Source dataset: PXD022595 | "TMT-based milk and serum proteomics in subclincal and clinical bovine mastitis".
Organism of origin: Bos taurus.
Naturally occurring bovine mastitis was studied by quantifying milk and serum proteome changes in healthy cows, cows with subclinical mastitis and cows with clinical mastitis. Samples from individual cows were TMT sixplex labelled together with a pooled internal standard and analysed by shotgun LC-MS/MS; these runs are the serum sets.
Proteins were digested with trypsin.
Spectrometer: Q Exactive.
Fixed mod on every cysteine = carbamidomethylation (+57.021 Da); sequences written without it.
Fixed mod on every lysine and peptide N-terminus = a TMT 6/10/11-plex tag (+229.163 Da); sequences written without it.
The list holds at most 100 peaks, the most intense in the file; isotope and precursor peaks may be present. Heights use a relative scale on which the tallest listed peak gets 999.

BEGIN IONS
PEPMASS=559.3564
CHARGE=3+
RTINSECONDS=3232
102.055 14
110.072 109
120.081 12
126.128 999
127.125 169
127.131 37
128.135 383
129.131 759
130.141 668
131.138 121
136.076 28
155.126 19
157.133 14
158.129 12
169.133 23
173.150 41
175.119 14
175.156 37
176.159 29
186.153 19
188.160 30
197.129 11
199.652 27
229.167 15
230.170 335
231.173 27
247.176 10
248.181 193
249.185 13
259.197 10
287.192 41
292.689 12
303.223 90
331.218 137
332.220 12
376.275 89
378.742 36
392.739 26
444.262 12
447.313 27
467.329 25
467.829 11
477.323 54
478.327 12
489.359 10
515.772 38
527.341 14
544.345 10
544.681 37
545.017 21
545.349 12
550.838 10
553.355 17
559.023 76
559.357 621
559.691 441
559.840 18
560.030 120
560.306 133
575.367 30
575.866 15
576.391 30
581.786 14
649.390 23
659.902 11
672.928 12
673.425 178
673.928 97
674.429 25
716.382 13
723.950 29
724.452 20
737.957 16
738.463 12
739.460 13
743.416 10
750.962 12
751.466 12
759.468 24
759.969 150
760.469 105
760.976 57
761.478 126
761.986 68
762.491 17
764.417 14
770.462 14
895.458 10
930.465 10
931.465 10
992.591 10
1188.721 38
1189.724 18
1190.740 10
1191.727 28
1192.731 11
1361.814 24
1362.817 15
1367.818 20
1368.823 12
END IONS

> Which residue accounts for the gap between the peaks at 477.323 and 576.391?
Subtraction gives 99.068, which matches the residue mass of valine (V) (99.068).

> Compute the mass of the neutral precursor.
1675.047 Da, obtained as 3 × (m/z − 1.00728).

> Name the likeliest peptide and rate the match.
TPVSEKVTK (confident, 99%)

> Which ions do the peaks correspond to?
102.055	imm E
126.128	reporter
127.125	reporter
127.131	reporter
128.135	reporter
129.131	reporter
130.141	reporter
131.138	reporter
230.170	whole tag
231.173	whole tag 13C
303.223	a1
331.218	b1
332.220	b1 13C
376.275	y1
467.329	y4++
467.829	y4++ 13C
477.323	y2
478.327	y2 13C
527.341	b3
550.838	b6++
553.355	parent-H2O+++
559.357	parent+++
559.691	parent+++ 13C
560.030	parent+++ 13C2
575.367	y6++
575.866	y6++ 13C
576.391	y3
673.425	y8++
673.928	y8++ 13C
674.429	y8++ 13C2
743.416	b5
770.462	internal-PVSEK